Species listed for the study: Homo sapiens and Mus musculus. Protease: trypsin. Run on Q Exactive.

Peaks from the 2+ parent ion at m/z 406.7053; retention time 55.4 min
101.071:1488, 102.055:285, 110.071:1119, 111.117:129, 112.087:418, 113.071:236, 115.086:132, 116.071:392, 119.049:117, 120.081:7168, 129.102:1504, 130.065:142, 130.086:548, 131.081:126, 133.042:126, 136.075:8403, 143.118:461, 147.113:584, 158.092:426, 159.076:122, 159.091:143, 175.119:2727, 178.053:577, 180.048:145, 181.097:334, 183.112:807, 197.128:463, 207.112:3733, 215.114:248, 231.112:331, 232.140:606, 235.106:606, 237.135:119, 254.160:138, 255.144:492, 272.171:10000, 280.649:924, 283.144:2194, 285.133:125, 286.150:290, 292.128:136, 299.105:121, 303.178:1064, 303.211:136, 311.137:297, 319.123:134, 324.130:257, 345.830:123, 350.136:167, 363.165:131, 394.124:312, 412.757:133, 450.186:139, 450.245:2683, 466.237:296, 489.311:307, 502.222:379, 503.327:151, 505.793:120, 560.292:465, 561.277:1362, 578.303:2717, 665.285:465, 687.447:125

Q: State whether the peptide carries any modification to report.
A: No, there is none to report.

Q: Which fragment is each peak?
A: 175.119 is y1, 232.140 is y2, 303.178 is y3, 450.245 is y4, 578.303 is y5, 235.106 is b2, 363.165 is b3, 158.092 is y1-NH3, 215.114 is y2-NH3, 286.150 is y3-NH3, 561.277 is y5-NH3, 207.112 is a2, 292.128 is int(YQ), 101.071 is immonium Q, 112.087 is immonium R-NH3, 120.081 is immonium F, 136.075 is immonium Y

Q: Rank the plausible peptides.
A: AYQFAGR (0.99)